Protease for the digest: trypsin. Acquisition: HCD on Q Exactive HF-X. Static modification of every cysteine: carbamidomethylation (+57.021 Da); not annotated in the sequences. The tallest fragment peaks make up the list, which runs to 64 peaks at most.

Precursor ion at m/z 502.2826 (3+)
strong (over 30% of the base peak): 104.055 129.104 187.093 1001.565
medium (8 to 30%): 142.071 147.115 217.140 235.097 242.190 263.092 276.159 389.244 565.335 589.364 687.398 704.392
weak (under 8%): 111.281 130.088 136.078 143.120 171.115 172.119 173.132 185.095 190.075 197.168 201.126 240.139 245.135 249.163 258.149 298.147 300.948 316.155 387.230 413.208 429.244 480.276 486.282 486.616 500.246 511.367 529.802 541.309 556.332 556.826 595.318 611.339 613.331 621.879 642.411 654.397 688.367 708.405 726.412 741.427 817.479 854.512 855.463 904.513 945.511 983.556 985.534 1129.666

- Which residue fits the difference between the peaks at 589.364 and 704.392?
  A residue mass of 115.027, that of aspartate (D), matches the observed gap of 115.028.

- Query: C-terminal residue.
  Lysine (K)

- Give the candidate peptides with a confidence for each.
  MMIKPSIDSLLEK
Posterior probability: 0.99

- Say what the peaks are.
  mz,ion
129.104,y1-H2O+
1001.565,y9+
104.055,immonium M
235.097,a2+
565.335,y10++
704.392,y6+
217.140,internal MI-CO
589.364,y5+
242.190,internal IK
263.092,b2+
147.115,y1+
389.244,y3+
687.398,y12++
276.159,y2+
904.513,y8+
413.208,internal PSID
258.149,y2-H2O+
130.088,y1-NH3+
983.556,y9-H2O+
245.135,internal MI
1129.666,y10+
316.155,internal SID
817.479,y7+
688.367,b6+
429.244,internal IDSL
556.826,y10-NH3++
613.331,internal PSIDSL
556.332,y10-H2O++
621.879,y11++
201.126,internal SI
185.095,internal PS
173.132,internal SI-CO
500.246,internal PSIDS

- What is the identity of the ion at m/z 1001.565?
  At m/z 1001.565 the ion is y9+, which denotes the last 9 residues (PSIDSLLEK), charge 1+.

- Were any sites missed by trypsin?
  No.